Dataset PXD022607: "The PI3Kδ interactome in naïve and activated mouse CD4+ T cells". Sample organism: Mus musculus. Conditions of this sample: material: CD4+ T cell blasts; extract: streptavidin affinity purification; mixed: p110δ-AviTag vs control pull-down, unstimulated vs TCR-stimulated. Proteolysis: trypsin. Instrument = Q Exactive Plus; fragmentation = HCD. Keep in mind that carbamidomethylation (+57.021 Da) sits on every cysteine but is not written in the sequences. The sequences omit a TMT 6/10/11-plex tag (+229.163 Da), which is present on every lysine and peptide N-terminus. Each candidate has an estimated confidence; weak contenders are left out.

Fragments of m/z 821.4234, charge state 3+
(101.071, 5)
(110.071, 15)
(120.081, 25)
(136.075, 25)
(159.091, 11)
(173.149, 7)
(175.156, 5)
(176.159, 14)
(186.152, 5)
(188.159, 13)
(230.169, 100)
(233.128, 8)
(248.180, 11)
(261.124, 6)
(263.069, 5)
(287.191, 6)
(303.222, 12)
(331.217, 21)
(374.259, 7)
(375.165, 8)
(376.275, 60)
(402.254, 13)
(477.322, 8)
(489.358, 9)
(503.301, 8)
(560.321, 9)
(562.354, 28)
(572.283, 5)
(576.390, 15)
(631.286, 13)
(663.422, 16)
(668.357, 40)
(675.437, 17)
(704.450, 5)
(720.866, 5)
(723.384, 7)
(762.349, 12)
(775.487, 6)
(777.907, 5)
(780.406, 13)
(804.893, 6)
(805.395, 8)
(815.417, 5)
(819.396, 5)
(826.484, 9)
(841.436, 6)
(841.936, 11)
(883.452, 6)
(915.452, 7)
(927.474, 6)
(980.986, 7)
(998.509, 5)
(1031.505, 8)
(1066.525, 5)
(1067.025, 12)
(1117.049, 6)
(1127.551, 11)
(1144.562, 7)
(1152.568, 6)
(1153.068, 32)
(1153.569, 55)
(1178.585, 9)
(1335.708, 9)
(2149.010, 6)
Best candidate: unassigned
Observed mass: 2461.248 Da